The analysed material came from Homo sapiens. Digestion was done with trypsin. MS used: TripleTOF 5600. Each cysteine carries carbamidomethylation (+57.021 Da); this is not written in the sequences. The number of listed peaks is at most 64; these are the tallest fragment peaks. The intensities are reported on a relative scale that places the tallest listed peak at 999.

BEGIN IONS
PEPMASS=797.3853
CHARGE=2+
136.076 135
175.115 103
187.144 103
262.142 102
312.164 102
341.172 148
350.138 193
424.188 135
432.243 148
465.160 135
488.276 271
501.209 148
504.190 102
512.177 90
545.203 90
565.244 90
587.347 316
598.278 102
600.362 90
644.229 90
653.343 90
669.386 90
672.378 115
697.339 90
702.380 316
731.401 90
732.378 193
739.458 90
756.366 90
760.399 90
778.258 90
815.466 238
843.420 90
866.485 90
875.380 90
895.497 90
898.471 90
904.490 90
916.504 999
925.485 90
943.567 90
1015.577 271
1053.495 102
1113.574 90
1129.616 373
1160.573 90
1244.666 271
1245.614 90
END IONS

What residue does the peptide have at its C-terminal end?
The residue is arginine (R).

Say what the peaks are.
488.28 is y4, 587.35 is y5 +V, 702.38 is y6 +D, 815.47 is y7 +L, 916.50 is y8 +T, 1015.58 is y9 +V, 1129.62 is y10 +N, 1244.67 is y11 +D, 350.14 is b3 +DAY, 465.16 is b4 +D, 875.38 is b8-NH3, 136.08 is Y immonium

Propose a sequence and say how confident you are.
DAYDNVTLDVELAR (near certain, 99%)

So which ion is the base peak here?
The ion observed at m/z 916.504 is y8. It represents the last 8 residues (TLDVELAR), charge 1+.

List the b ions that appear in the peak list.
b3 and b4.

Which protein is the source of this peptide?
Proline dehydrogenase 1, mitochondrial (PRODH, O43272), residues 418 to 431.